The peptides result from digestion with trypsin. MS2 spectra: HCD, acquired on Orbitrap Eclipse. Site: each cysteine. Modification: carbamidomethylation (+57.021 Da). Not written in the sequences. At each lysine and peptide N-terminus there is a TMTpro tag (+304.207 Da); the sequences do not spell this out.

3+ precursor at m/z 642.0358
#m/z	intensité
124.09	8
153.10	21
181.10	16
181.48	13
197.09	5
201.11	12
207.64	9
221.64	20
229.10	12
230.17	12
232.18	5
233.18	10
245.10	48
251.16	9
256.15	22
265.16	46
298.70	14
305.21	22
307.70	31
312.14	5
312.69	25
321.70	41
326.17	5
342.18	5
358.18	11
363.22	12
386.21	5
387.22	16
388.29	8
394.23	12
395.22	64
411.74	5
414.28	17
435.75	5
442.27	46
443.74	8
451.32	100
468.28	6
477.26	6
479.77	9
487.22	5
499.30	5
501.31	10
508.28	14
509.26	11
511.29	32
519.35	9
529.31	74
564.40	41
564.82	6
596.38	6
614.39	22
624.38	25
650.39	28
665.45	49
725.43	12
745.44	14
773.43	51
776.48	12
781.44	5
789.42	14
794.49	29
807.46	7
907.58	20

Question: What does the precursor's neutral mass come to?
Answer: 1923.086 Da, which is the difference m/z − 1.00728 multiplied by 3.

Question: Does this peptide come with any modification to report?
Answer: Yes, it carries oxidation on M6.

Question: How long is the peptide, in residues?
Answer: A total of 11 residues.

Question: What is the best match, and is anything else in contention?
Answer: HSLMPM(ox)LETLK
Probability: 0.85
Lower-ranked matches: HSLM(ox)PMLETLK (prob. 0.15)

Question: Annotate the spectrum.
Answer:
201.11 internal-MP-28
221.64 b1(2+)
229.10 internal-MP
245.10 internal-PM(ox)
256.15 b2-18(2+)
265.16 b2(2+)
305.21 whole tag
312.69 b3-18(2+)
321.70 b3(2+)
342.18 internal-LMP
358.18 internal-PM(ox)L
387.22 b4(2+)
414.28 a1
435.75 b5(2+)
442.27 b1
451.32 y1
487.22 internal-PM(ox)LE
501.31 a2
509.26 b6(2+)
511.29 b2-18
529.31 b2
564.40 y2
614.39 a3
624.38 b3-18
665.45 y3
745.44 a4
773.43 b4
776.48 y4-18
794.49 y4
907.58 y5

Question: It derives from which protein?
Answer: Apolipoprotein A-I (Apoa1, Q00623, Mus musculus), residues 237 to 247.

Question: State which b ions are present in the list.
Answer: b1, b2, b3, b4, b5 and b6.

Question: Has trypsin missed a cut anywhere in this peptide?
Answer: No missed sites.